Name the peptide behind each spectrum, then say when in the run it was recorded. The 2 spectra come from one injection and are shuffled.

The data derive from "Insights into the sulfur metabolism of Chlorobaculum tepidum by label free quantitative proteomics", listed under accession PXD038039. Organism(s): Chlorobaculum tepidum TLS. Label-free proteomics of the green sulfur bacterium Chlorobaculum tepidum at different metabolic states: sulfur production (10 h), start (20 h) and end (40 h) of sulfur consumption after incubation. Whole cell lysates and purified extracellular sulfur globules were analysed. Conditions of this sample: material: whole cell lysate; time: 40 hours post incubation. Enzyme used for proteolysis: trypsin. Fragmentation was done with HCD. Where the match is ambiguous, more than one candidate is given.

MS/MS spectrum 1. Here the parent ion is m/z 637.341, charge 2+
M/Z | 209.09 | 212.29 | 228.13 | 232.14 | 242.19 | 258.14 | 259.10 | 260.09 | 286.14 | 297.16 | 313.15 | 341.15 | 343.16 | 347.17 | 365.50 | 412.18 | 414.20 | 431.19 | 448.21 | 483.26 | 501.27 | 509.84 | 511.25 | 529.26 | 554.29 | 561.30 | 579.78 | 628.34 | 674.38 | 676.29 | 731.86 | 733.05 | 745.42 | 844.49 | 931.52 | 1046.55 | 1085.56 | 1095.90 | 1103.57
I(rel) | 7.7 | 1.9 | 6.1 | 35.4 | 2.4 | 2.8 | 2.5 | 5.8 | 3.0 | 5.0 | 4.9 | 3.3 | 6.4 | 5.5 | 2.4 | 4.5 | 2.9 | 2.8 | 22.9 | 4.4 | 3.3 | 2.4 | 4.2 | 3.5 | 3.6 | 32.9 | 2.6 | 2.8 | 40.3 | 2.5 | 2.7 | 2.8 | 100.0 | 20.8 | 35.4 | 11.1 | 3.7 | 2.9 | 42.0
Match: GLGDSVALITDGR, confident, 99%
Peak identities:
232.14	y2
347.17	y3
448.21	y4
561.30	y5
674.38	y6
745.42	y7
844.49	y8
931.52	y9
1046.55	y10
1103.57	y11
228.13	b3
343.16	b4
529.26	b6
431.19	y4-NH3
1085.56	y11-H2O
412.18	b5-H2O
511.25	b6-H2O
501.27	a6
628.34	parent-H2O(2+)
258.14	internal SVA
260.09	internal GDS
286.14	internal LGD
Elution time: 118.2 minutes

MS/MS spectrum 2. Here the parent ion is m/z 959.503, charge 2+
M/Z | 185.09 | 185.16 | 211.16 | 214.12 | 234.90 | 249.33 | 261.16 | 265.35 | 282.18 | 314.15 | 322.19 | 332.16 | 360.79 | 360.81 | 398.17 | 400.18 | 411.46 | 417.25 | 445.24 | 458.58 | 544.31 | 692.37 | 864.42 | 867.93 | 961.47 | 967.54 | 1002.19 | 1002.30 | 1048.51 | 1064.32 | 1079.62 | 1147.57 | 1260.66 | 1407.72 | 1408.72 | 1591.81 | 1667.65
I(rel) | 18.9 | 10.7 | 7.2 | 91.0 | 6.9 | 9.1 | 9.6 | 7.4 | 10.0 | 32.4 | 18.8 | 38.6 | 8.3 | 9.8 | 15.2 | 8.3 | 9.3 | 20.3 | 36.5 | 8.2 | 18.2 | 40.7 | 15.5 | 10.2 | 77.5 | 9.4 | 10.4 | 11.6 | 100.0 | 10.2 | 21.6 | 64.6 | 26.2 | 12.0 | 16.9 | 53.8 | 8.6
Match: VNIPSFLVSPGDQIEFR, confident, 99%
Peak identities:
322.19	y2
692.37	y5
864.42	y7
961.47	y8
1048.51	y9
1147.57	y10
1260.66	y11
1407.72	y12
1591.81	y14
214.12	b2
185.09	internal PS
261.16	internal FL
314.15	internal PSF-H2O
332.16	internal PSF
398.17	internal PGDQ
445.24	internal IPSF
544.31	internal PSFLV
1408.72	y12 13C
Elution time: 166.5 minutes